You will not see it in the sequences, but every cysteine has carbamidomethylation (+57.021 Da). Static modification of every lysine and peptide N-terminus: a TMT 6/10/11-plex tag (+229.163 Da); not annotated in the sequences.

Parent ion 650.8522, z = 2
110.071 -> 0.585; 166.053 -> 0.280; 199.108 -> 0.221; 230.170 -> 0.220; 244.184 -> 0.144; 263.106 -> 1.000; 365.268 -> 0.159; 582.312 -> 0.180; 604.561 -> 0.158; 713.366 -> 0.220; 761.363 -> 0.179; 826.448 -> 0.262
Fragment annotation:
| m/z | ion |
|---|---|
| 166.053 | y1 |
| 263.106 | y2 |
| 582.312 | b3 |
| 713.366 | b4 |
| 826.448 | b5 |
| 199.108 | y2-CH4SO |
| 110.071 | imm H |
| 230.170 | cleaved tag |
Best hit: QHSMILVPM[+15.9949]
Estimated probability: 98%
Runners-up: none in contention
Mods: oxidation on M9; Monoisotopic mass: 1299.6882 Da; Matched intensity: 82%; Bonds covered: 5 of 8; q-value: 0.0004; Species: Homo sapiens; Precursor neutral mass: 1299.690 Da; Peptide ends: one end was not made by the enzyme; Order taken from the database: Q1-S3, L6-V7

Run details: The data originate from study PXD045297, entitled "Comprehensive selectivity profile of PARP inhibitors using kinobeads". Sample from Homo sapiens. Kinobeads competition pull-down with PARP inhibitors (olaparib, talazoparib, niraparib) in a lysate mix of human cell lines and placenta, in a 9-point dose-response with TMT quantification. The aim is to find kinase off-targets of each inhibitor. Sample conditions: material: lysate mix of HEK293, K-562, HepG2 cells and placenta; method: kinobeads pull-down, TMT labelled. Proteins were cut into peptides with trypsin.